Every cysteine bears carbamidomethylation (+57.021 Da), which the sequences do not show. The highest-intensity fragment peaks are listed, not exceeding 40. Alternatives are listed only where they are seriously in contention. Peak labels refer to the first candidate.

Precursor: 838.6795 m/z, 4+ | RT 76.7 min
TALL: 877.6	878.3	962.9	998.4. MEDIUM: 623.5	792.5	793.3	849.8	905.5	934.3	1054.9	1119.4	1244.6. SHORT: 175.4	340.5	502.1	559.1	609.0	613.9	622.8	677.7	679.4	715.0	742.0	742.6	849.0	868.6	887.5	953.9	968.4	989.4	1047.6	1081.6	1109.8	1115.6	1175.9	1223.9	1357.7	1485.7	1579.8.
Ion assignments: y11^2+ at 742.0; y12^2+ at 792.5; y13^2+ at 849.0; y14^2+ at 877.6; y15^2+ at 934.3; y16^2+ at 962.9; y17^2+ at 998.4; y18^2+ at 1054.9; y19^2+ at 1119.4; y20^2+ at 1175.9; b7 at 905.5; b9 at 1115.6; b10 at 1244.6; b10^2+ at 622.8; b11 at 1357.7; b11^2+ at 679.4; b12^2+ at 715.0; b13 at 1485.7; y14-18^2+ at 868.6; b7-18 at 887.5; b19-18^2+ at 1047.6
Candidate peptides:
1. YLTEHCTPLELAGLGLTELQELCRELHR (confident)
Chemical formula: C145H235N41O46S2 | Theoretical neutral mass: 3350.6751 Da | Precursor mass error: +4.1 ppm | Explained intensity: 70% | Backbone bonds with an ion: 11 of 27 | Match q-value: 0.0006 | Organism: Pogona vitticeps

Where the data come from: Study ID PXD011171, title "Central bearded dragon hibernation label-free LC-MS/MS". Organism of origin: Pogona vitticeps. Digestion of the proteins employed trypsin. Instrument = Orbitrap Fusion Lumos. Fragment m/z values are accurate only to about 0.5.